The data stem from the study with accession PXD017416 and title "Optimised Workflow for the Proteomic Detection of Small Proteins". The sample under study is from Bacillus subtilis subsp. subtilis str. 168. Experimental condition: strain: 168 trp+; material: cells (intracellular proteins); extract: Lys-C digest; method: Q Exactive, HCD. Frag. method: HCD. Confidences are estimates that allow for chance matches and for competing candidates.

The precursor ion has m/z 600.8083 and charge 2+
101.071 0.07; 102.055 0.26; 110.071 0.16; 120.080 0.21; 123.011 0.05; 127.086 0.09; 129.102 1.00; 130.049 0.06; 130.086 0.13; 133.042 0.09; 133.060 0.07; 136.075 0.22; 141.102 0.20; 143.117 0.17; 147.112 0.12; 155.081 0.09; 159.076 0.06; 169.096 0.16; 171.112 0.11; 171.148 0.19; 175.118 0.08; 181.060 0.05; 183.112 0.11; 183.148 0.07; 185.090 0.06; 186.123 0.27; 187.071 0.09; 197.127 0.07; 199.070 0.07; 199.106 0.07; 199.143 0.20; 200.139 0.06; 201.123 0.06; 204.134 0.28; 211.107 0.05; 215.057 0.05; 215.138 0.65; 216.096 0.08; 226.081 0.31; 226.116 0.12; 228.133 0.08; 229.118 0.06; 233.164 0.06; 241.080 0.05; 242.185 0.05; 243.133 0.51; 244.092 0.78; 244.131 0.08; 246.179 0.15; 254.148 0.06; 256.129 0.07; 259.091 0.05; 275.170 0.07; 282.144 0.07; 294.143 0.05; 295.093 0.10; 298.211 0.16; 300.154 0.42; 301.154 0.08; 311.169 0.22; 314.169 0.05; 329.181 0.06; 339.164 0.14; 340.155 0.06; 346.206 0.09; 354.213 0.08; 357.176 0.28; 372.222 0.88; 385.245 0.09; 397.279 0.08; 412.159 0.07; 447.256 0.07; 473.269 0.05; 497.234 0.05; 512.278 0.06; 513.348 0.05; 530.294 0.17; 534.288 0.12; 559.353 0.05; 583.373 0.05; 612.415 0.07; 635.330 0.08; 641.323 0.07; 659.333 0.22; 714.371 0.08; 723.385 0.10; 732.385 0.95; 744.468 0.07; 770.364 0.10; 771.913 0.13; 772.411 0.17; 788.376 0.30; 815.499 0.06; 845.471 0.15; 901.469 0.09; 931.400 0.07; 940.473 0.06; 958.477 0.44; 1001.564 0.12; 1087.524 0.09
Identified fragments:
147.11,y1
204.13,y2
275.17,y3
372.22,y4
473.27,y5
530.29,y6
659.33,y7
788.38,y8
901.47,y9
958.48,y10
1087.52,y11
243.13,b2
300.15,b3
129.10,y1-H2O
130.09,y1-NH3
186.12,y2-H2O
354.21,y4-H2O
512.28,y6-H2O
641.32,y7-H2O
770.36,y8-H2O
940.47,y10-H2O
282.14,b3-H2O
215.14,a2
226.12,int(PAG)
256.13,int(GTP)
102.06,imm. E
Top hit: LEGLEEGTPAGK (prob. 99%)
Modifications: none
Monoisotopic mass: 1199.6034 Da
Bonds covered: 11 of 11
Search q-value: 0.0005
Protein: Orotidine 5'-phosphate decarboxylase (pyrF, P25971)
Position in protein: 100-111
Order taken from the database: none